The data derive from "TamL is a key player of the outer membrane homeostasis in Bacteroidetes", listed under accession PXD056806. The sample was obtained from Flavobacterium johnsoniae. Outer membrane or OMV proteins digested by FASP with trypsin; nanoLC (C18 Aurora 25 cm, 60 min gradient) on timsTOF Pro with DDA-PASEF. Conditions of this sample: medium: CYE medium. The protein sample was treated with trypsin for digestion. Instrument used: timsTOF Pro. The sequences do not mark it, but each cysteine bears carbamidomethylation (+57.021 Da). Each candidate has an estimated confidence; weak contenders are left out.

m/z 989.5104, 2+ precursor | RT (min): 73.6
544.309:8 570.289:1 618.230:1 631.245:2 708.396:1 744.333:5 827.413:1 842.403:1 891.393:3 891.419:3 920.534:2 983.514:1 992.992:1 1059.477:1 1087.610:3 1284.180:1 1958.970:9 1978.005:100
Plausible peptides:
#1 HSENYIFPAVLYPVNSK - 90%
Mods: none; Formula: C93H136N22O26; Precursor mass error: +3.4 ppm; Explained intensity: 84%; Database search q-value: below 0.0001; Order not shown by the fragments: H1-Y5, P8-A9, V10-Y12, P13-K17
Assignments: 544.309 = y5 | 1087.610 = y10 | 631.245 = b5 | 744.333 = b6 | 891.393 = b7 | 1059.477 = b9 | 1978.005 = p